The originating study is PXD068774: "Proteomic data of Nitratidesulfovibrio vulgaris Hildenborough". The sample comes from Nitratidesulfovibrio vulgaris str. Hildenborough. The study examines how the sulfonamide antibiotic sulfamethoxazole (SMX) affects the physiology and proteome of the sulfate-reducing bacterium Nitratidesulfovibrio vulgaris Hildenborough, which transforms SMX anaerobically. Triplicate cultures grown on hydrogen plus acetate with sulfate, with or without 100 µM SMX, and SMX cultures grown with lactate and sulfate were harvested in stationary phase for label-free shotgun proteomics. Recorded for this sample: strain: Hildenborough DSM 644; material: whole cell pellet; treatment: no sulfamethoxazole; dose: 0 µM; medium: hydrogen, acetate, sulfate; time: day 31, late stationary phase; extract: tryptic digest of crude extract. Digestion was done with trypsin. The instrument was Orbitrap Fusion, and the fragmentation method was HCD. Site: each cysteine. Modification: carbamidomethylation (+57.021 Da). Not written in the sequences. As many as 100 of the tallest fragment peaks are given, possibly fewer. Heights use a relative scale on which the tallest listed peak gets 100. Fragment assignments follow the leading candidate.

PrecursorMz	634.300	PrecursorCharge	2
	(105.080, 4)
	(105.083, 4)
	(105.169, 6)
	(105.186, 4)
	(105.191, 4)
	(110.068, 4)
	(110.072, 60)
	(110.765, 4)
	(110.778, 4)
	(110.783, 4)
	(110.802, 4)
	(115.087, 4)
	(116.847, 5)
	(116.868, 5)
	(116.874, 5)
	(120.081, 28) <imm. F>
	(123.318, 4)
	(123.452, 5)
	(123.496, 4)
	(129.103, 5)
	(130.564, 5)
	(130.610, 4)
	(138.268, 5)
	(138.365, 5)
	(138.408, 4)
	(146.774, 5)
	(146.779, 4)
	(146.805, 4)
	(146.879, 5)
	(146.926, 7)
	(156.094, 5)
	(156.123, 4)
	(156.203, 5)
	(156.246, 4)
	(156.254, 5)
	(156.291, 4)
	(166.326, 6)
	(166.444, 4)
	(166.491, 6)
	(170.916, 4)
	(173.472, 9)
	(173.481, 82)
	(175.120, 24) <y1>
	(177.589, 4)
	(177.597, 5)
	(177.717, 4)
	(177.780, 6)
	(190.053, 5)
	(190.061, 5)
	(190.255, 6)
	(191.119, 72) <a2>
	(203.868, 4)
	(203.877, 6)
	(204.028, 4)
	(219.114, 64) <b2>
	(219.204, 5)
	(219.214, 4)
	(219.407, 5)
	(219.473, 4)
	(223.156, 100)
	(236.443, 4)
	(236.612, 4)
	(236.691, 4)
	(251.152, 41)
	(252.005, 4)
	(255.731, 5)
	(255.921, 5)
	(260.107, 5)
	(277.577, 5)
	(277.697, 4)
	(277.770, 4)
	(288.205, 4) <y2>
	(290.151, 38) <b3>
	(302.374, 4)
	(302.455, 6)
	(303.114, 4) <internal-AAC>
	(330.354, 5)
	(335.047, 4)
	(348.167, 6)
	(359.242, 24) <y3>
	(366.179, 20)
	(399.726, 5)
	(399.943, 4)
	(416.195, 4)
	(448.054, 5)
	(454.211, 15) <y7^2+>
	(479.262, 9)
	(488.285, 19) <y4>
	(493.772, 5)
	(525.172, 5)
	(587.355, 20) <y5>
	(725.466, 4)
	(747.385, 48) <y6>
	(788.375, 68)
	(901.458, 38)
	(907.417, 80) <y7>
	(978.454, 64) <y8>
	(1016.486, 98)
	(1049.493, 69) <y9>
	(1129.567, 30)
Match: AFAACCVEALR
Estimated confidence: 0.99
Chemical formula: C53H86N16O16S2
Monoisotopic mass: 1266.5849 Da
Matched intensity: 39%
Source protein: GAF domain/sensory box/EAL domain protein (DVU_3068, Q726N8)
Position in protein: 708-718
Probable second peptide in the scan: HIDLPQEMQR, charge 2, m/z 633.82; its peaks: 251.152 b2; 366.179 b3; 479.262 b4; 788.375 y6; 901.458 y7; 1016.486 y8; 1129.567 y9